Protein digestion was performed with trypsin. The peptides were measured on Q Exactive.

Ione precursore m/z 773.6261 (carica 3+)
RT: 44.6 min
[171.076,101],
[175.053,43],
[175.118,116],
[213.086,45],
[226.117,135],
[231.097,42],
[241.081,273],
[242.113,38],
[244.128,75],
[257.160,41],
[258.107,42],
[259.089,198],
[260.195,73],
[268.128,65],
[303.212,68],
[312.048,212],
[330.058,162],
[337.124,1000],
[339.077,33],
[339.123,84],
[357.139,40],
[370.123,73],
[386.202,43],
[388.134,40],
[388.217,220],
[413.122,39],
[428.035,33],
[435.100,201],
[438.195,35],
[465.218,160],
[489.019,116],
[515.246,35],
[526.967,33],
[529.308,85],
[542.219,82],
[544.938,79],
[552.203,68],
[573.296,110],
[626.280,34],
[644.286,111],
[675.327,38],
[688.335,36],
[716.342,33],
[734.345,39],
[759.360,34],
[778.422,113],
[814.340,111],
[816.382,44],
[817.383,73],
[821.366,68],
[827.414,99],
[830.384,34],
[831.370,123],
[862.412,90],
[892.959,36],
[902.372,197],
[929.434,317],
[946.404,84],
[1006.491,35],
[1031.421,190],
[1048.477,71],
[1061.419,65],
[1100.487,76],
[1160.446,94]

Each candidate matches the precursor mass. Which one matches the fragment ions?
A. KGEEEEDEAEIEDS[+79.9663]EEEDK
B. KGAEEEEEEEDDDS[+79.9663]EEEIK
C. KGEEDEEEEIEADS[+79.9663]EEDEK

Answer B: KGAEEEEEEEDDDS[+79.9663]EEEIK.

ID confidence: 0.99
Assignments: b3 257.160; y2 260.195; b4 386.202; b5 515.246; b6-H2O 626.280; b6 644.286; y6-H3PO4 716.342; y7-H3PO4 831.370; b8 902.372; y8-H3PO4 946.404; b9 1031.421; y9-H3PO4 1061.419; b10 1160.446